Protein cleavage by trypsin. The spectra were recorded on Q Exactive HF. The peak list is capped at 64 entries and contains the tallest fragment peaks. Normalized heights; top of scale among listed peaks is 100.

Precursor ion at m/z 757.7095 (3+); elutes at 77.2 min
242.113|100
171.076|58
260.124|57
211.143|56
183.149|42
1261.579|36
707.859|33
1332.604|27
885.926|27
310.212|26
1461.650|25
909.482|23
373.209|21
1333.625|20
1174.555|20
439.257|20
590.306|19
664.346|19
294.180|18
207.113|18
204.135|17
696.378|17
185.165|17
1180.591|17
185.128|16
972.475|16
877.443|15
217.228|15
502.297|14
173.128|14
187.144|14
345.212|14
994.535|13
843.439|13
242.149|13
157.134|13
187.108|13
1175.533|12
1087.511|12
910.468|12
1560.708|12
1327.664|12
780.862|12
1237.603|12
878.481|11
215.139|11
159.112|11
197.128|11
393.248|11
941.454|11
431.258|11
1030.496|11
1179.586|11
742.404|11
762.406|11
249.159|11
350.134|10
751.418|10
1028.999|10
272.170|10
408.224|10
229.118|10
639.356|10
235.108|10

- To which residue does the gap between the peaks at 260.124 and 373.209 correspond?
  For a gap of 113.085, the match is leucine or isoleucine (L/I), with residue mass 113.084.

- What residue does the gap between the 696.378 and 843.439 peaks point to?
  That is a gap of 147.061, so it matches phenylalanine (F) (residue mass 147.068).

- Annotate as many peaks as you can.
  {"b3-H2O": 242.113, "b2-H2O": 171.076, "b3": 260.124, "PL internal": 211.143, "PL-CO internal": 183.149, "y12": 1261.579, "y13": 1332.604, "y17++": 885.926, "PLV internal": 310.212, "y14": 1461.650, "b4": 373.209, "y11": 1174.555, "PLVE internal": 439.257, "y2": 204.135, "y7": 696.378, "AL internal": 185.128, "y9": 972.475, "y5": 502.297, "a4": 345.212, "y8": 843.439, "LQ internal": 242.149, "AL-CO internal": 157.134, "y2-NH3": 187.108, "y10": 1087.511, "y15": 1560.708, "y15++": 780.862, "y3++": 159.112, "y18-NH3++": 941.454, "y4": 431.258, "VE internal": 229.118, "y6": 639.356}

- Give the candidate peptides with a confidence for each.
  STALQPLVEASSDEFGHANIGK (prob. 99%)